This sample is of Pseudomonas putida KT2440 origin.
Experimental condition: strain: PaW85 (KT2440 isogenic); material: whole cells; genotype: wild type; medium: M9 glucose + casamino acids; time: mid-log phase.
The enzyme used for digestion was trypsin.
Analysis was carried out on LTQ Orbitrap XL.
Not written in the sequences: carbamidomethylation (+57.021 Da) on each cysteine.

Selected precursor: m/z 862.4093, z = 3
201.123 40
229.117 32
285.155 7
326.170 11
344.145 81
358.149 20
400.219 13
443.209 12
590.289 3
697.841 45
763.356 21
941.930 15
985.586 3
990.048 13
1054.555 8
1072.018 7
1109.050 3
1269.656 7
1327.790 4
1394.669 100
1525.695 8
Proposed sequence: DLDVFLGNWMPTMENDIKQYR (confidence 0.90)
Molecular formula: C115H173N29O35S2; Calculated mass: 2584.2090 Da; Precursor error: -1.1 ppm; Explained intensity: 86%; Source protein: Choline / betaine / carnitine ABC transporter-substrate binding protein (cbcX, Q88R38); Position in protein: 77-97; Organism: Pseudomonas putida; Precursor neutral mass: 2584.206 Da
Peak assignments: 201.123 = a2, 229.117 = b2, 285.155 = LGN internal, 344.145 = b3, 358.149 = GNW internal, 443.209 = b4, 590.289 = b5, 697.841 = y11^2, 763.356 = y12^2, 941.930 = y15^2, 1072.018 = y17^2, 1394.669 = y11, 1525.695 = y12